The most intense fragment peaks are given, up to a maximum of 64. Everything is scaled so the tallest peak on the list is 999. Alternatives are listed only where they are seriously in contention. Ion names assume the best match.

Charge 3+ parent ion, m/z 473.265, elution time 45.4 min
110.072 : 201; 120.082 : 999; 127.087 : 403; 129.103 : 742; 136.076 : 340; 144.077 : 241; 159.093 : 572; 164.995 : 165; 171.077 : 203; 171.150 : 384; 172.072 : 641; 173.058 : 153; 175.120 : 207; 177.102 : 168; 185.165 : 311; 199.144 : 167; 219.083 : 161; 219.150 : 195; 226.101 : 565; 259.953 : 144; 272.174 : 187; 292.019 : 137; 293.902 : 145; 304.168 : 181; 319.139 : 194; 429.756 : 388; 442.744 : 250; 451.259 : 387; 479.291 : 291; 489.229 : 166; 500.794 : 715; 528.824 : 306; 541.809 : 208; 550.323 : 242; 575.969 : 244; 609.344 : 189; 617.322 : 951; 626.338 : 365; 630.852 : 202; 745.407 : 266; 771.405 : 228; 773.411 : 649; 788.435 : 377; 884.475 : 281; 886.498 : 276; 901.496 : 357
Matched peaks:
* 617.322 = y5
* 788.435 = y6
* 901.496 = y7
* 451.259 = y7(2+)
* 500.794 = y8(2+)
* 550.323 = y9(2+)
* 172.072 = b2
* 319.139 = b3
* 129.103 = y1-H2O
* 771.405 = y6-NH3
* 884.475 = y7-NH3
* 442.744 = y7-NH3(2+)
* 541.809 = y9-NH3(2+)
* 144.077 = a2
* 171.150 = int VV-CO
* 199.144 = int VV
* 304.168 = int GFV
* 120.082 = Imm-F
Putative peptide: NGFVVLK(carb)GRPC(cam)K (confidence 90%)
Mods: carbamylation on K7 and carbamidomethylation on C11
Chemical formula: C62H104N20O16S
Share of listed intensity explained: 50%
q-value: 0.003
Precursor neutral mass: 1416.773 Da
Order not shown by the fragments: N1-G2, G8-K12

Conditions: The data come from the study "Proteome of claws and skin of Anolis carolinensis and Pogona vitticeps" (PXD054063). Organisms in this study: Anolis carolinensis and Pogona vitticeps. Proteins were cut into peptides with trypsin. Mass spectrometer Orbitrap Exploris 480, fragmentation HCD.